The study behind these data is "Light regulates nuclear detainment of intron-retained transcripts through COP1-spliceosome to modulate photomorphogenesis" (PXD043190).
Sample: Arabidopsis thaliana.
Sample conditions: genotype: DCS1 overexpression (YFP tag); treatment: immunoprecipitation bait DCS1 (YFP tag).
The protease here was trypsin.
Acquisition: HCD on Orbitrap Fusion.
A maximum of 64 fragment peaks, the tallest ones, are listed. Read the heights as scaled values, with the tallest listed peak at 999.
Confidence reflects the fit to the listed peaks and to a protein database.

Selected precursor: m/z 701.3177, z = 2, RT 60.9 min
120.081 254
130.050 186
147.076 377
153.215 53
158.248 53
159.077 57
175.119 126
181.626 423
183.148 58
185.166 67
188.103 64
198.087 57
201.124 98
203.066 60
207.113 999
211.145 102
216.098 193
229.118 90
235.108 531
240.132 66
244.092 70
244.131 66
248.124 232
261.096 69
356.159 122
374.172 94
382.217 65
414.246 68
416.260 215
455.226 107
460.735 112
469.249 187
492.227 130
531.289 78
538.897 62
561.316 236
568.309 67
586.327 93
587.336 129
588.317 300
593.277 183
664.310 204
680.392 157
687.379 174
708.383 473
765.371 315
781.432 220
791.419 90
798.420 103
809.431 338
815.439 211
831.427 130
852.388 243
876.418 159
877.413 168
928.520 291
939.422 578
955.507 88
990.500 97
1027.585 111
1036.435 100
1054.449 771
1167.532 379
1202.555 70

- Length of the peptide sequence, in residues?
  It has 13 residues.

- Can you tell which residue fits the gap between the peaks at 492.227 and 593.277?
  The interval measures 101.050 and matches threonine (T), residue mass 101.048.

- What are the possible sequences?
  SFLDSSTATGMER
Confidence: confident, 99%

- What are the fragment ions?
  imm F 120.08 | int. TG 159.08 | y1 175.12 | int. LD-CO 201.12 | int. DS 203.07 | a2 207.11 | int. LD 229.12 | b2 235.11 | y7-H2O++ 374.17 | y4 492.23 | y5 593.28 | y6 664.31 | y8 852.39 | y9 939.42 | y10-H2O 1036.44 | y10 1054.45 | y11 1167.53

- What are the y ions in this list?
  y1, y4, y5, y6, y8, y9, y10 and y11.

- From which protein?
  Probable transmembrane GTPase FZO-like, chloroplastic (FZL, Q1KPV0), residues 564 to 576; it is shared, with other genes numbering 2.

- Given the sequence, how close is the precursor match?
  Using the theoretical m/z of 701.3194, one obtains an error of -2.4 ppm.